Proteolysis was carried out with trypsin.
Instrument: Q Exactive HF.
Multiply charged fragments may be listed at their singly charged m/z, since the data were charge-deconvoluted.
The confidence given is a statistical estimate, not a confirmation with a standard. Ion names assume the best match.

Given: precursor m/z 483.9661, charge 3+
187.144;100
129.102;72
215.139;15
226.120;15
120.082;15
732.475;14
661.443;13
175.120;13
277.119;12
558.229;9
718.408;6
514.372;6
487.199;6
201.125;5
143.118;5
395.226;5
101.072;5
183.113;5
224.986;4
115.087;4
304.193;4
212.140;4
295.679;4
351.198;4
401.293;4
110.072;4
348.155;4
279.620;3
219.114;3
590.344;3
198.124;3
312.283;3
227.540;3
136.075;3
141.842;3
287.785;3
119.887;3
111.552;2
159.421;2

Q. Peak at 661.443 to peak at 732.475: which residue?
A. Observed difference: 71.032. Matching residue: alanine (A). Residue mass: 71.037.

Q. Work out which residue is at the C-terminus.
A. R = arginine.

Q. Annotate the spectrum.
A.
* 175.120 = y1
* 401.293 = y3
* 514.372 = y4
* 661.443 = y5
* 732.475 = y6
* 590.344 = b5
* 295.679 = b5++
* 718.408 = b6
* 395.226 = b7++
* 183.113 = b2-NH3
* 351.198 = b6-NH3++
* 101.072 = immonium Q
* 110.072 = immonium H
* 120.082 = immonium F

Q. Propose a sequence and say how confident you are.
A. AKRPHQAFLILR
Assignment confidence: 0.99
Next best: none close

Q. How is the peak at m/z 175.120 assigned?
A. That peak, m/z 175.120, is y1: the last residue (R), charge 1+.

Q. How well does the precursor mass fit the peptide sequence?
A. The m/z calculates to 483.9649, so the error is +2.5 ppm.

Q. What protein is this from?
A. Ribophorin II C-terminal domain-containing protein (BJF96_g4390, A0AA44WJ86), residues 75 to 86 (shared; other genes: 1).

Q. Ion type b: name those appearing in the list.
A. b5, b6 and b7.